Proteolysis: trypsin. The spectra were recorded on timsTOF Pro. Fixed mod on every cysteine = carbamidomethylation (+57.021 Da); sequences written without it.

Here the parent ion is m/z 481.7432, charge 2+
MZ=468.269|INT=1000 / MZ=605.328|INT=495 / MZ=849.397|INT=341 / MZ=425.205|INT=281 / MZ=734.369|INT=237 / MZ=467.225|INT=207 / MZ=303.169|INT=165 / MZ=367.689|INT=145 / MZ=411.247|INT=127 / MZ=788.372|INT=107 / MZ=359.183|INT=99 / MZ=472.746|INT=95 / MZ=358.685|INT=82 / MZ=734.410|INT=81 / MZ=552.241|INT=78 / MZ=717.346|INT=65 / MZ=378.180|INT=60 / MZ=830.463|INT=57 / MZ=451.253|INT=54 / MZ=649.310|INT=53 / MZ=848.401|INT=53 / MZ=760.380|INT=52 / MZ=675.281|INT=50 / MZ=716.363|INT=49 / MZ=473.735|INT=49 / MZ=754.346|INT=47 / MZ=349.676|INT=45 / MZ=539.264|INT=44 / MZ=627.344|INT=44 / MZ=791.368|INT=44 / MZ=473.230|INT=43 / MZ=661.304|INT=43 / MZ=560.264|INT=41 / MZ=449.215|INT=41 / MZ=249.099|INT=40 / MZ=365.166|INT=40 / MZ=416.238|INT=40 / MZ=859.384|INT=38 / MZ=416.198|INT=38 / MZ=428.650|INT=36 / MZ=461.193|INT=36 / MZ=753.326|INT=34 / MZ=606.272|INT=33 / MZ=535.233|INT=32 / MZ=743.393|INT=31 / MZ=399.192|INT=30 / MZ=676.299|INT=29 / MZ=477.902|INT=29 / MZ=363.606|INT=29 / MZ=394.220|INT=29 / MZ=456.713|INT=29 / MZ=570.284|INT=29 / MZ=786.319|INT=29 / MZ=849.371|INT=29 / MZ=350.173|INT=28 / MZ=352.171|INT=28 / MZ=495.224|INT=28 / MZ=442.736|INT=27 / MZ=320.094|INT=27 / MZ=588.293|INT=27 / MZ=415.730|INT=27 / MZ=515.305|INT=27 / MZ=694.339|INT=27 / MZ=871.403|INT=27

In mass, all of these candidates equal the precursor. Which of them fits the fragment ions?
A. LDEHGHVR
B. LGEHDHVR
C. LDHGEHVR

A, sequence LDEHGHVR.

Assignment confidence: 99%
What each peak is: {"303.17": "y5(2+)", "358.69": "y6-H2O(2+)", "367.69": "y6(2+)", "394.22": "y3-NH3", "411.25": "y3", "416.20": "y7-H2O(2+)", "425.21": "y7(2+)", "461.19": "int. EHGH", "467.23": "a4", "468.27": "y4", "473.23": "prec-NH3(2+)", "473.74": "prec-NH3(2+) iso1", "495.22": "b4", "552.24": "b5", "605.33": "y5", "716.36": "y6-H2O", "717.35": "y6-NH3", "734.37": "y6", "760.38": "a7", "788.37": "b7", "849.40": "y7"}